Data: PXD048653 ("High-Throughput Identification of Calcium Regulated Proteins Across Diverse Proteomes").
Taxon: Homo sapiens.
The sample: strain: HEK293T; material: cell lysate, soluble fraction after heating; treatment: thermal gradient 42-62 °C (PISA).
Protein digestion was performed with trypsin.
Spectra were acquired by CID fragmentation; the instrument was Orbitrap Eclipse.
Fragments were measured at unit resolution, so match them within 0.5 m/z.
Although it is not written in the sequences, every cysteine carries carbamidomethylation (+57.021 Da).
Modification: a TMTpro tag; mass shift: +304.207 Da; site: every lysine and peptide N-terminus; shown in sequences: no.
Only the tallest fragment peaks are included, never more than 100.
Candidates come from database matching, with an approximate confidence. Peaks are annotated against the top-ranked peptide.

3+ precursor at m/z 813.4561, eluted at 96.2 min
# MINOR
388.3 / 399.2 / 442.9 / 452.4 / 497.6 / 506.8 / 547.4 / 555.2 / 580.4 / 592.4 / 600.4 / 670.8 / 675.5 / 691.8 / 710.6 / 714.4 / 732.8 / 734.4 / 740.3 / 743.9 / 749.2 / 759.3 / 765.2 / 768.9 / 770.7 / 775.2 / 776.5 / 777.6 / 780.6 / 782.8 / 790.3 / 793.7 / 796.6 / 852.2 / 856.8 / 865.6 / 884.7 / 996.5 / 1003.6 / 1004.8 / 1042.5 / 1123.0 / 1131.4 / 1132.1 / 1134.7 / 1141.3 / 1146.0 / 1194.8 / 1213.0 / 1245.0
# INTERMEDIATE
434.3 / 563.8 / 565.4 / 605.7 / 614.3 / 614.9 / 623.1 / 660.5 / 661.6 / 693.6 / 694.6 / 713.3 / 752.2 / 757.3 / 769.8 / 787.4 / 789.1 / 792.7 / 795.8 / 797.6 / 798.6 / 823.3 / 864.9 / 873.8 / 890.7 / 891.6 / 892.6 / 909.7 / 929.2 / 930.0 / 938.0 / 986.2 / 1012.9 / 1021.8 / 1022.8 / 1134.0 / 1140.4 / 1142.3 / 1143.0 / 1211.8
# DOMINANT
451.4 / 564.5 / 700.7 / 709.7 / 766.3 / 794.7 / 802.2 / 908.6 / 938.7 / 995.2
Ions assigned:
y1: 451.4
y2: 564.5
y3: 693.6
y4: 794.7
y5: 908.6
y6: 1021.8
y7: 1211.8
b1: 434.3
b2: 547.4
b3: 660.5
b4: 797.6
b5: 884.7
b5^2: 442.9
b7^2: 563.8
b9^2: 709.7
b10^2: 766.3
b11^2: 823.3
b12^2: 873.8
y3-18: 675.5
y5-17: 891.6
b13-18^2: 929.2
y1+i: 452.4
y2+i: 565.4
y3+i: 694.6
y4+i: 795.8
b4+i: 798.6
y5-17+i: 892.6
y5+i: 909.7
y6+i: 1022.8
y7+i: 1213.0
Interpretation: ELLHSQNTW(kyn)LNTELK (confidence 0.90)
Error: +0.1 ppm; Intensity explained: 50%; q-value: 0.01; Organism: Homo sapiens; Observed mass: 2437.346 Da; Residues the ladder does not order: Q6-N7